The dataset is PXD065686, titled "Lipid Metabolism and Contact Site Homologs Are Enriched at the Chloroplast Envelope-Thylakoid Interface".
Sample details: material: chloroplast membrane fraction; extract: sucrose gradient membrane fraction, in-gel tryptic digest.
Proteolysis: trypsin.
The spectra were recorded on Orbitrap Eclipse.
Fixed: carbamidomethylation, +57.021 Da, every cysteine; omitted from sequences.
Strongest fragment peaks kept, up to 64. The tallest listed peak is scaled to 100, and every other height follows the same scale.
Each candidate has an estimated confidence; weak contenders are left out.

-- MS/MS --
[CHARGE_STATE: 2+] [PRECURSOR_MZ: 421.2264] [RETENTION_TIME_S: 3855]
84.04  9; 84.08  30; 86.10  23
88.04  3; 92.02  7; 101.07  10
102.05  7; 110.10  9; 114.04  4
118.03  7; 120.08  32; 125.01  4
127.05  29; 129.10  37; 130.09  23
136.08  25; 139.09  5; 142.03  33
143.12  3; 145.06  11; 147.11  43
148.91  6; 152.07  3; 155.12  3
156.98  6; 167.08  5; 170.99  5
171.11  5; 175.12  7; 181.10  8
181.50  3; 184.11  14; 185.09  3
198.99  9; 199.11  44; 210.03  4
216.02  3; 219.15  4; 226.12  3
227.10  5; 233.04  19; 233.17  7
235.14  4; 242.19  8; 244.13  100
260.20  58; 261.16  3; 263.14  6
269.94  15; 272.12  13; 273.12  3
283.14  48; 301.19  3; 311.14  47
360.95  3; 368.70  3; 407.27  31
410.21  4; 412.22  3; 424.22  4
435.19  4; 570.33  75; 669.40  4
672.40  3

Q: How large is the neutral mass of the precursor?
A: By the relation M = (m/z − 1.00728) × 2, M is 840.438 Da.

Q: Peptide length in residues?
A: Length: 7 residues.

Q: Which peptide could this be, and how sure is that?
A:
- DGVYFLK (prob. 0.98)

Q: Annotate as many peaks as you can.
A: 147.11 (y1) | 260.20 (y2) | 407.27 (y3) | 570.33 (y4) | 669.40 (y5) | 272.12 (b3) | 435.19 (b4) | 129.10 (y1-H2O) | 130.09 (y1-NH3) | 242.19 (y2-H2O) | 88.04 (a1) | 145.06 (a2) | 244.13 (a3) | 412.22 (prec-H2O 2+) | 233.17 (int(FL-CO)) | 235.14 (int(VY-CO)) | 261.16 (int(FL)) | 263.14 (int(VY)) | 283.14 (int(YF-CO)) | 311.14 (int(YF)) | 410.21 (int(VYF)) | 424.22 (int(YFL)) | 84.08 (immonium K-NH3) | 86.10 (immonium L/I) | 120.08 (immonium F) | 136.08 (immonium Y)

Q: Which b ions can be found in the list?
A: b3 and b4.

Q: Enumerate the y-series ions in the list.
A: y1, y2, y3, y4 and y5.

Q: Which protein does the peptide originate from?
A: Anaphase-promoting complex subunit 2 (KIW84_073500, A0A9D4VRF3, Pisum sativum), residues 878 to 884.